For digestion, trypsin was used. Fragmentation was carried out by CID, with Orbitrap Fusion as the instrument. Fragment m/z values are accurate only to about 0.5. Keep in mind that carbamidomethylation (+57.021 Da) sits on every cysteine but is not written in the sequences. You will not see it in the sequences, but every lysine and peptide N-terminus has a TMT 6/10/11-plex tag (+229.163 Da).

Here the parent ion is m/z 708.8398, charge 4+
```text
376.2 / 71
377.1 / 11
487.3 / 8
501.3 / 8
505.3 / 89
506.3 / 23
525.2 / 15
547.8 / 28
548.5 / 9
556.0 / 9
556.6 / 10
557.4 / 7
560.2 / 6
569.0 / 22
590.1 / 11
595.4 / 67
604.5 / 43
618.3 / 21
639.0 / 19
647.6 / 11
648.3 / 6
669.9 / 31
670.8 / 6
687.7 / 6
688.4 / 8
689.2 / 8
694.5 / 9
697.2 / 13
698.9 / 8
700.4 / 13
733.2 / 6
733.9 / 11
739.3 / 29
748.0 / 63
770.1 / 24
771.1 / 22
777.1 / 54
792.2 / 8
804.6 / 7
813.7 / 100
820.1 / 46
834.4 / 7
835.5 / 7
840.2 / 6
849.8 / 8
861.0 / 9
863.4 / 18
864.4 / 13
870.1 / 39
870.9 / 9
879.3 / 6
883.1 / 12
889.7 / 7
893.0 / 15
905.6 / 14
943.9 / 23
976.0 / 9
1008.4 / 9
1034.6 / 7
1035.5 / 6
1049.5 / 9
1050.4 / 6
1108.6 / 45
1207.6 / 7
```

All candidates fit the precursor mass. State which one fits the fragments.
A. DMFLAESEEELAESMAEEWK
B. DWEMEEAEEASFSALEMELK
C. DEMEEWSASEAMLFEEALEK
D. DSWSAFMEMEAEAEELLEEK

The answer is DEMEEWSASEAMLFEEALEK, option C. How many b and y ions match? 3 for A, 4 for B, 13 for C and 7 for D.

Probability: 0.99
Identified fragments:
376.2 → y1
377.1 → y1 M+1
487.3 → y2-H2O
505.3 → y2
506.3 → y2 M+1
547.8 → y7 2+
604.5 → y8 2+ or b8 2+
618.3 → y3
669.9 → y9 2+
689.2 → y4
748.0 → b11 2+
770.1 → y11 2+
813.7 → y12 2+ or b12 2+
861.0 → b13-H2O 2+
863.4 → b5
864.4 → b5 M+1
870.1 → b13 2+
943.9 → b14 2+
1008.4 → b15 2+
1049.5 → b6
1050.4 → b6 M+1